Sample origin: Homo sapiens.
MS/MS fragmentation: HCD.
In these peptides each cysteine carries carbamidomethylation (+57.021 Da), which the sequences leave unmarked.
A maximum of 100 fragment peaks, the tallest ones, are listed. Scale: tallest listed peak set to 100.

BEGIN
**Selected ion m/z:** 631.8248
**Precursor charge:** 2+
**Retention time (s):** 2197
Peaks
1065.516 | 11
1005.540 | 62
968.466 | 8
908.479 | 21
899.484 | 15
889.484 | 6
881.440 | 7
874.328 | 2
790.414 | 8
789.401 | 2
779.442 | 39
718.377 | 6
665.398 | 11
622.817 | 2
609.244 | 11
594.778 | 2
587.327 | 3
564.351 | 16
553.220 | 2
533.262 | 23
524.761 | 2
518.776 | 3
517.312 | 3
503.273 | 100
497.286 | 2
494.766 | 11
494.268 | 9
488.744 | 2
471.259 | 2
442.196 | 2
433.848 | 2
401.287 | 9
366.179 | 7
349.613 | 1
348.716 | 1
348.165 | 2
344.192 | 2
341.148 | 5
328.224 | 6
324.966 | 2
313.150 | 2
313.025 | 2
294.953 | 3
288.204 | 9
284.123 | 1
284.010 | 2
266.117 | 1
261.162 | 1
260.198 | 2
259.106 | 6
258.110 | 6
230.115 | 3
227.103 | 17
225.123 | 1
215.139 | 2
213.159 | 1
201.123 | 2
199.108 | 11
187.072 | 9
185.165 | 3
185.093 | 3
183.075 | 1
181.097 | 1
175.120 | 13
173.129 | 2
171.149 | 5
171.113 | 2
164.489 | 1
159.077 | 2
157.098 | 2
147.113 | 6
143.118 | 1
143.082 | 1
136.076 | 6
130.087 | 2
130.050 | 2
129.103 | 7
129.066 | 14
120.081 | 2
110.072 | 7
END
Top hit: AGEPENTYILR (high, 99%)
Modified residues: none
Chemical formula: C55H87N15O19
Theoretical neutral mass: 1261.6303 Da
Error: +3.8 ppm
From protein: Dynein light chain Tctex-type protein 2B (DYNLT2B, Q8WW35)
Neutral mass: 1261.635 Da
Peak labels: 129.066 b2, 136.076 imm. Y, 159.077 GE-CO internal, 175.120 y1, 187.072 GE internal, 199.108 EP-CO internal, 227.103 EP internal, 230.115 a3, 258.110 b3, 266.117 GEP-H2O internal, 284.123 GEP internal, 288.204 y2, 341.148 PEN internal, 401.287 y3, 442.196 PENT internal, 494.268 y8-H2O++, 494.766 y8-NH3++, 503.273 y8++, 564.351 y4, 622.817 precursor-H2O++, 665.398 y5, 779.442 y6, 908.479 y7, 1005.540 y8